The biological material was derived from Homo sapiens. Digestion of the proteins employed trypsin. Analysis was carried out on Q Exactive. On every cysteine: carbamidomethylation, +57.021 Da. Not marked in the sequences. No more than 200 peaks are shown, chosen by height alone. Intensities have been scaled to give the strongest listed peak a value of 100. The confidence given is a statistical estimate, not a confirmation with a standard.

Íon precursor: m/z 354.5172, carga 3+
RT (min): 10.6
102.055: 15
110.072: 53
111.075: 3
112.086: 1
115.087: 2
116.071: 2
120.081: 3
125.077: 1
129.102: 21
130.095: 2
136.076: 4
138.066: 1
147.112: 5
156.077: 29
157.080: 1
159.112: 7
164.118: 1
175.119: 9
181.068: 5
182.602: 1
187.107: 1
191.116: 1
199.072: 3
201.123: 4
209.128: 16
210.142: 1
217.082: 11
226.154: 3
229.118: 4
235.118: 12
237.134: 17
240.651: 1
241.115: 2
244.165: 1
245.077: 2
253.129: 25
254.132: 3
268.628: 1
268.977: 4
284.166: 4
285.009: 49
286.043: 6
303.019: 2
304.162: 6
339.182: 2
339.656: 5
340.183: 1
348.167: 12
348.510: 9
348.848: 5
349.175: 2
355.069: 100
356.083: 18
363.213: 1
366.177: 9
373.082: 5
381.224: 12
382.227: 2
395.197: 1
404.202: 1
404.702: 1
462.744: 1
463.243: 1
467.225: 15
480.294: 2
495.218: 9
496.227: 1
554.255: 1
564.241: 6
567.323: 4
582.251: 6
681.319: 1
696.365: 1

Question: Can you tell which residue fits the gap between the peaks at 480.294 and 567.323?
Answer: The spacing of 87.029 matches serine (S), whose residue mass is 87.032.

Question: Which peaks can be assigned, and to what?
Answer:
| m/z | ion |
|---|---|
| 102.055 | Imm-E |
| 110.072 | Imm-H |
| 111.075 | Imm-H isotope |
| 138.066 | y1-H2O |
| 156.077 | y1 |
| 157.080 | y1 isotope |
| 159.112 | SV-CO internal |
| 182.602 | y3-NH3²⁺ |
| 187.107 | SV internal |
| 191.116 | y3²⁺ |
| 199.072 | ES-H2O internal |
| 201.123 | VE-CO internal |
| 217.082 | ES internal |
| 226.154 | KP internal |
| 229.118 | VE internal |
| 235.118 | y2-H2O |
| 237.134 | b2 |
| 240.651 | y4²⁺ |
| 253.129 | y2 |
| 254.132 | y2 isotope |
| 284.166 | y5²⁺ |
| 348.167 | b3-H2O |
| 348.510 | p-H2O³⁺ |
| 348.848 | p-H2O³⁺ isotope |
| 363.213 | y3-H2O |
| 366.177 | b3 |
| 381.224 | y3 |
| 382.227 | y3 isotope |
| 404.202 | y7-H2O²⁺ |
| 404.702 | y7-H2O²⁺ isotope |
| 462.744 | y8²⁺ |
| 463.243 | y8²⁺ isotope |
| 467.225 | a4 |
| 480.294 | y4 |
| 495.218 | b4 |
| 554.255 | a5 |
| 564.241 | b5-H2O |
| 567.323 | y5 |
| 582.251 | b5 |
| 681.319 | b6 |
| 696.365 | y6 |

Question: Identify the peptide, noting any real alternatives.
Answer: HVEESVKPH
Confidence: 0.99

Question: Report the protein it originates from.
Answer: TNF receptor-associated factor 4 (TRAF4, Q9BUZ4), residues 269 to 277.

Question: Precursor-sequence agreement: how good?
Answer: Calculated m/z: 354.5173; error: -0.4 ppm.

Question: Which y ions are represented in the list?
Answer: y1, y2, y3, y4, y5, y6 and y8.